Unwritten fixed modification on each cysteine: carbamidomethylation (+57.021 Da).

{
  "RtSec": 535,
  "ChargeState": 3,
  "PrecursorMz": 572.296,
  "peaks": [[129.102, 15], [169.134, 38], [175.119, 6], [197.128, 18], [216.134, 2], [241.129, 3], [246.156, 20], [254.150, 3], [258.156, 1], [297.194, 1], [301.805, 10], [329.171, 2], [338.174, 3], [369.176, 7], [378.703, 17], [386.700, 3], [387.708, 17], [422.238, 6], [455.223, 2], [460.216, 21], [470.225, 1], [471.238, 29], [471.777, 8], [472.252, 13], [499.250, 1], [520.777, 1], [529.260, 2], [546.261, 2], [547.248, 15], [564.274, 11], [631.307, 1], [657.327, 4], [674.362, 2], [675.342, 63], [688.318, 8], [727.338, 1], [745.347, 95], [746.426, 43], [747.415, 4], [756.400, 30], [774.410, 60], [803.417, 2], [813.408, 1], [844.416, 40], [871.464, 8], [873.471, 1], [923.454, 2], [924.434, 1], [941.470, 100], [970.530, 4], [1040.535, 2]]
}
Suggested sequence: TRSDSKVPVGDTPEAR
Estimated confidence: confident, 99%
Alternative assignments: nothing close
PTMs: none; Monoisotopic mass: 1713.8646 Da; Intensity explained: 84%; Backbone bonds with an ion: 10 of 15; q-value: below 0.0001; Protein match: RNB domain-containing protein (SMACR_07544, A0A8S8ZWR5); Residues: 1287-1302; Organism: Sordaria macrospora; Order taken from the database: T1-R2, S3-D4, G10-T12, P13-E14
Assignments: 169.134 -> internal-VP-CO, 175.119 -> y1, 197.128 -> internal-VP, 216.134 -> internal-SK, 241.129 -> b2-NH3, 246.156 -> y2, 254.150 -> internal-PVG, 258.156 -> b2, 329.171 -> b6-H2O++, 338.174 -> b6++, 369.176 -> internal-PVGD, 378.703 -> b7-H2O++, 387.708 -> b7++, 455.223 -> y4-NH3, 460.216 -> b4, 470.225 -> internal-PVGDT, 471.238 -> y9++, 472.252 -> y4, 520.777 -> y10++, 547.248 -> b5, 657.327 -> b6-H2O, 675.342 -> b6, 727.338 -> y7-H2O, 745.347 -> y7, 756.400 -> b7-H2O, 774.410 -> b7, 844.416 -> y8, 871.464 -> b8, 923.454 -> y9-H2O, 924.434 -> y9-NH3, 941.470 -> y9, 970.530 -> b9, 1040.535 -> y10

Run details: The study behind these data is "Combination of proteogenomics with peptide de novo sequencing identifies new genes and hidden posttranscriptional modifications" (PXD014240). The sample material stems from Sordaria macrospora. Cleavage enzyme: trypsin.